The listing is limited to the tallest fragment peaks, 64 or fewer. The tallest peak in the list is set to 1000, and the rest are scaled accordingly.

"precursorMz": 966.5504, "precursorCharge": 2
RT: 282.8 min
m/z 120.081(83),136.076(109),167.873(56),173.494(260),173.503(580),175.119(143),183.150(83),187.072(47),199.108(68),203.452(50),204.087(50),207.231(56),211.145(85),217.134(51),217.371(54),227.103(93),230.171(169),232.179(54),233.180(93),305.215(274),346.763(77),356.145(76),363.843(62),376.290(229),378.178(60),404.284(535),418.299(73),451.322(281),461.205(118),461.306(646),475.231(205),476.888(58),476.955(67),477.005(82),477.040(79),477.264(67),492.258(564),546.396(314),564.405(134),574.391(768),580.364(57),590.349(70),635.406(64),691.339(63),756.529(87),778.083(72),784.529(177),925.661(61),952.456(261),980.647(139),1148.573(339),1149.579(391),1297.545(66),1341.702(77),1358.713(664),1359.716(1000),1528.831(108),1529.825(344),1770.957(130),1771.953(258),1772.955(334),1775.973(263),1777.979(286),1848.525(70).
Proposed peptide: (+304.21)-VGLPLPVPFSEPGYR [high, 99%]
PTMs: a TMTpro tag on the N-terminus
Elemental formula: C86[13C]7H143N19[15N]2O23
Monoisotopic mass: 1931.0841 Da
Precursor error: +1.1 ppm
From protein: Epidermal growth factor receptor kinase substrate 8-like protein 2 (Eps8l2, Q99K30)
Location: 224-238
Neutral mass: 1931.086 Da
Order not fixed by the main ion series: P4-L5, P6-V7, P8-E11, P12-Y14
Ion assignments:
Imm-F 120.081
Imm-Y 136.076
y1 175.119
LP-CO internal 183.150
EP-CO internal 199.108
LP internal 211.145
EP internal 227.103
whole tag 305.215
a1 376.290
y3-NH3 378.178
b1 404.284
PFSE internal 461.205
b2 461.306
y4-NH3 475.231
y4 492.258
a3 546.396
b3 574.391
a5 756.529
b5 784.529
y8 952.456
b7 980.647
y10 1148.573
y10 iso1 1149.579
y12 1358.713
y12 iso1 1359.716
y14 1528.831

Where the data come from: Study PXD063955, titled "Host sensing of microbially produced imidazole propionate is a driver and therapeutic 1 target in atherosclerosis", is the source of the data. This one is from Mus musculus. Protease used: trypsin. Mass spectrometer Orbitrap Fusion, fragmentation HCD.